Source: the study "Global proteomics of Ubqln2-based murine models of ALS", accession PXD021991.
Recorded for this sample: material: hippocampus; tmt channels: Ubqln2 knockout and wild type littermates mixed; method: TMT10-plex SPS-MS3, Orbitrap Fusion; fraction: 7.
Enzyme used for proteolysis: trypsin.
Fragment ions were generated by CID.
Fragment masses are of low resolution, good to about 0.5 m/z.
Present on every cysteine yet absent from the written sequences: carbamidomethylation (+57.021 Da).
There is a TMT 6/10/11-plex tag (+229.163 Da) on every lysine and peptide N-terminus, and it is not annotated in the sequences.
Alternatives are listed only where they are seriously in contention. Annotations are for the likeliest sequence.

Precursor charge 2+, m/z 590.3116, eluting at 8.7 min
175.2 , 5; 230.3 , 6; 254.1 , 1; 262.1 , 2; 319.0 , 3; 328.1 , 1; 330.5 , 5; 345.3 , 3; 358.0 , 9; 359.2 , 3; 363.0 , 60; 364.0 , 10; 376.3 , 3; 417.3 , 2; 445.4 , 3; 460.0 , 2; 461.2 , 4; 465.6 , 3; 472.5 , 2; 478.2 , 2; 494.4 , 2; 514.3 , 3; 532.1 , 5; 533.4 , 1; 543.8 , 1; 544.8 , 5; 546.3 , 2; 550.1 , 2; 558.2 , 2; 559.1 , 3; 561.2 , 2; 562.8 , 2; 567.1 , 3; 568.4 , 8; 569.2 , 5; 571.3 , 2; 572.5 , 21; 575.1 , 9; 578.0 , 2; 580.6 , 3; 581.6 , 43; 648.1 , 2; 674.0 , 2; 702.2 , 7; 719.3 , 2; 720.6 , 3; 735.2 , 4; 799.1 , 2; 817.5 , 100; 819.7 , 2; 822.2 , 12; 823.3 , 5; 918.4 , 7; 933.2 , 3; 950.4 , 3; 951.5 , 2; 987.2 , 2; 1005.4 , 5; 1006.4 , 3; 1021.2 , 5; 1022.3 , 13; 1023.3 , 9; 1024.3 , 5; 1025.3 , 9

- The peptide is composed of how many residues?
  A total of 9 residues.

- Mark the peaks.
  175.2 y_1 +R; 262.1 y_2 +S; 363.0 y_3 +T; 735.2 y_7; 822.2 y_8 +S; 358.0 b_1 +Q; 532.1 b_3 +SS; 702.2 b_5 +GL; 817.5 b_6 +D; 918.4 b_7 +T; 1005.4 b_8 +S; 461.2 y_4-NH3; 514.3 b_3-H2O; 571.3 b_4-H2O; 561.2 a_4; 581.6 precursor-H2O 2+; 364.0 y_3 isotope; 823.3 y_8 isotope; 1006.4 b_8 isotope

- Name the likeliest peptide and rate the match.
  * QSSGLDTSR, very strong, 99%

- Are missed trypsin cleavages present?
  No site was missed.

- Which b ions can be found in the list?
  b1, b3, b5, b6, b7 and b8.

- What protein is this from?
  CREB-regulated transcription coactivator 1 (CRTC1, Q6UUV9, Homo sapiens), residues 85 to 93 (shared; other genes: 1).

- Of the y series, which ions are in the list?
  y1, y2, y3, y7 and y8.